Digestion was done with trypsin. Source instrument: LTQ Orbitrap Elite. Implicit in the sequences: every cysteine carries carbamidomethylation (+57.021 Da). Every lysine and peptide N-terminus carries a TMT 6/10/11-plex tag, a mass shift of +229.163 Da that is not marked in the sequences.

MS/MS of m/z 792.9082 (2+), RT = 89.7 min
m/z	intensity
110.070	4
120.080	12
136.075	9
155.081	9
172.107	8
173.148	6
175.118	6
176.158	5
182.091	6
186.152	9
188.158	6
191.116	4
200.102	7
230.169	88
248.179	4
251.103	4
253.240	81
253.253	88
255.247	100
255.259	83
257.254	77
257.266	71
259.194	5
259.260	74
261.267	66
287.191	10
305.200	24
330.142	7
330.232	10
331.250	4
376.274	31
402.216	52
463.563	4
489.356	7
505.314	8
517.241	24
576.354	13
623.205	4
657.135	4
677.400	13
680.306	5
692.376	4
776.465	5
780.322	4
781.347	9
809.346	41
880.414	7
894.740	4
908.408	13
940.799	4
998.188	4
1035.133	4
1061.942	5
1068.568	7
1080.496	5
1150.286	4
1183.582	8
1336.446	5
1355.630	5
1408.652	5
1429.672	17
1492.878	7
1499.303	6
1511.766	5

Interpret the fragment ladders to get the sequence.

The precursor appears at m/z 792.9082 with charge 2+; its neutral mass is 1583.802 Da.

The y series is read from the C-terminus and starts from water plus a proton (19.018):
y1 376.274: +357.256 = K(+229.16)
y2 505.314: +129.040 = E
y3 576.354: +71.040 = A
y4 677.400: +101.046 = T
y5 776.465: +99.065 = V
y7 1068.568: +292.103 = possibly E + Y (order not shown)
y8 1183.582: +115.014 = D
From the final y ion to the full peptide (MH+): 401.23 = possibly D + G, after taking off the terminal +229.16 (order not shown)

b-ion ladder, read starting at the N-terminus, from a single proton (1.007):
b1 287.191: +286.184 = G with the terminal +229.16
b2 402.216: +115.025 = a gap consistent with D
b3 517.241: +115.025 = D
b4 680.306: +163.065 = Y
b5 809.346: +129.040 = E
b6 908.408: +99.062 = V
b8 1080.496: +172.088 = possibly A + T (order not shown)
Gap between the last b ion and the whole peptide (MH+, less water): 486.30 = possibly E + K(+229.16) (order not shown)

What the steps support is G[115.025]DYEVTAEK; they leave the rest open.

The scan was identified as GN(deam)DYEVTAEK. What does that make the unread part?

N(deam) weighs 115.027, for the gap of 115.025.
Peptide mass: 1583.808 Da (calculated).

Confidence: confident, 99%
What each peak is: Y immonium = 136.075, whole tag = 230.169, a1 = 259.194, b1 = 287.191, y1 = 376.274, b2 = 402.216, y2 = 505.314, b3 = 517.241, y3 = 576.354, y4 = 677.400, b4 = 680.306, y5 = 776.465, a5 = 781.347, b5 = 809.346, a6 = 880.414, b6 = 908.408, y7 = 1068.568, b8 = 1080.496, y8 = 1183.582